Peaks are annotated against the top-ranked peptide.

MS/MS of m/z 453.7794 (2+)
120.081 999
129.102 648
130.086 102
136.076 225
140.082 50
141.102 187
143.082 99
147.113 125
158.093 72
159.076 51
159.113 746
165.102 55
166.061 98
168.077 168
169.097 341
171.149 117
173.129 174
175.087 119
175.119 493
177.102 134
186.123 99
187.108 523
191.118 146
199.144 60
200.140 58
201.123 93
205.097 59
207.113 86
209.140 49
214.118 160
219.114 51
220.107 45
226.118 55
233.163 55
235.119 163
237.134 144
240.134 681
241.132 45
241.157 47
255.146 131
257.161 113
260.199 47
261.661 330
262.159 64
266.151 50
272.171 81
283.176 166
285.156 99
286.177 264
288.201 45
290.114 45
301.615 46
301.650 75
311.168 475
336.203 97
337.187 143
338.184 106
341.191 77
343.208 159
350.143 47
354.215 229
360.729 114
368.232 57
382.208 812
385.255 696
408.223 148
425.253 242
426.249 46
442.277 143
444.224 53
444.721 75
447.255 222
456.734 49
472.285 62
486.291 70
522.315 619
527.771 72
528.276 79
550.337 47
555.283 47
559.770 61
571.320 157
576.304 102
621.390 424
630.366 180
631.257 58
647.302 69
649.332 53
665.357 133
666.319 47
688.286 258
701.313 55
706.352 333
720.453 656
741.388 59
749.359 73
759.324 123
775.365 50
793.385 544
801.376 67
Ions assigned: 175.119 -> y1, 288.201 -> y2, 385.255 -> y3, 522.315 -> y4, 261.661 -> y4 2+, 621.390 -> y5, 720.453 -> y6, 360.729 -> y6 2+, 187.108 -> b2, 286.177 -> b3, 158.093 -> y1-NH3, 368.232 -> y3-NH3, 169.097 -> b2-H2O, 159.113 -> a2, 336.203 -> internal-VVH
Best match: SVVVHPIR (99%)
Molecular formula: C41H71N13O10 | Share of listed intensity explained: 31% | Bonds covered: 6 of 7 | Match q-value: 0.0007 | Order not shown by the fragments: S1-V2

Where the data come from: Proteins were digested with trypsin. The measurements used Q Exactive HF as the mass spectrometer and HCD for fragmentation.